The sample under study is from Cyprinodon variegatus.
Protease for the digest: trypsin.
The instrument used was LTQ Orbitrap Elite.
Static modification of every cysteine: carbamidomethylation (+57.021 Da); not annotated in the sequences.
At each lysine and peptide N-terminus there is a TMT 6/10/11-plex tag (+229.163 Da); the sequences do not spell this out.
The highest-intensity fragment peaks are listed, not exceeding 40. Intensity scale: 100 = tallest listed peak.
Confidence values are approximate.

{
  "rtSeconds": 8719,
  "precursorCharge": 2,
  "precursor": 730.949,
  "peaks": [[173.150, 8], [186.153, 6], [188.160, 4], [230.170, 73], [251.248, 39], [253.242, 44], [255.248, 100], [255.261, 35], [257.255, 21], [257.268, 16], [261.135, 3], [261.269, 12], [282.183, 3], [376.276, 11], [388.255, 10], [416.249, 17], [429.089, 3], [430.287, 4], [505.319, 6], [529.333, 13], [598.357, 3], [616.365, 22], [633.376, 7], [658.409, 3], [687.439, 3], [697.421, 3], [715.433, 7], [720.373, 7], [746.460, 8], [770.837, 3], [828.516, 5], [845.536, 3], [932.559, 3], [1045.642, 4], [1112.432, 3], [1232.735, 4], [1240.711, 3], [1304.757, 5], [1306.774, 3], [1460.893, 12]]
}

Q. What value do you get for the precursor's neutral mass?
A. Applying (m/z − 1.00728) × 2 yields 1459.883 Da.

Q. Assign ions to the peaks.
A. 230.170 [tag ion]; 376.276 [y1]; 388.255 [a1]; 416.249 [b1]; 505.319 [y2]; 529.333 [b2]; 598.357 [b3-H2O]; 616.365 [b3]; 633.376 [y3]; 687.439 [a4]; 697.421 [b4-H2O]; 715.433 [b4]; 746.460 [y4]; 828.516 [b5]; 845.536 [y5]; 932.559 [y6]; 1045.642 [y7]; 1460.893 [precursor]

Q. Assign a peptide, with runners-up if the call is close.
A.
  WLSVLQEK - firm, 99%

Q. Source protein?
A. Acetoacetyl-CoA synthetase (A0A3Q2CVV0), residues 389 to 396; number of other genes with the same peptide: 1.

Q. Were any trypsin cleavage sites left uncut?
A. None.

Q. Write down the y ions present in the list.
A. y1, y2, y3, y4, y5, y6 and y7.

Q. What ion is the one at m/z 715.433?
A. It is b4 at m/z 715.433: the first 4 residues (WLSV), charge 1+.